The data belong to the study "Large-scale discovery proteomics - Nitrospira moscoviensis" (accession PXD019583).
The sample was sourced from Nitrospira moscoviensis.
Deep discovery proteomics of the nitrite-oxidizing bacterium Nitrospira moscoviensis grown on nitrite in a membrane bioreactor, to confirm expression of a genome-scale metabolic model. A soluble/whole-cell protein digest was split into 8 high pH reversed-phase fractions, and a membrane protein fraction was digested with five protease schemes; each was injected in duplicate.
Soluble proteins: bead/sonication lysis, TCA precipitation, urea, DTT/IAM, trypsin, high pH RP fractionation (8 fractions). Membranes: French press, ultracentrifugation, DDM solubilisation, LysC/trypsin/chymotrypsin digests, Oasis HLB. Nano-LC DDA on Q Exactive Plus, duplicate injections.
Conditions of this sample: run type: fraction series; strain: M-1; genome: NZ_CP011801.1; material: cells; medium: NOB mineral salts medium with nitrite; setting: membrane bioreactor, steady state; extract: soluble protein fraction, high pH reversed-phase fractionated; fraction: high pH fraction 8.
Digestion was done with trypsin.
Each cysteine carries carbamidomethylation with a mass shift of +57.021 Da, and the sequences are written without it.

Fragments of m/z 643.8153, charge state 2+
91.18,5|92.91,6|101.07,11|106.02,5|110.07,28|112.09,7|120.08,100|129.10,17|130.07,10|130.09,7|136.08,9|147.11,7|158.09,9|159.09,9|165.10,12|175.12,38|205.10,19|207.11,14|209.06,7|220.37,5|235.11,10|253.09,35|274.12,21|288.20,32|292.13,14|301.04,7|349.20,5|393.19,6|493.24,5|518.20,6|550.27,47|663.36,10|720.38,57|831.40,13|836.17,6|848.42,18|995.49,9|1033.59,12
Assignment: FGSFQGIGGFNR [0.99]
Mods: none | Matched intensity: 56% | Bond coverage: 6 of 11 | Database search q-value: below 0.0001 | From protein: Putative general secretion pathway protein D (NITMOv2_4575, A0A0K2GJ26) | Residues: 289-300 | Observed mass: 1285.616 Da
Ion assignments: imm(Q) at 101.07, imm(R-NH3) at 112.09, imm(F) at 120.08, y1-NH3 at 158.09, y1 at 175.12, b2 at 205.10, internal SF-CO at 207.11, internal SF at 235.11, b3-H2O at 274.12, b3 at 292.13, y5 at 550.27, y6 at 663.36, y7 at 720.38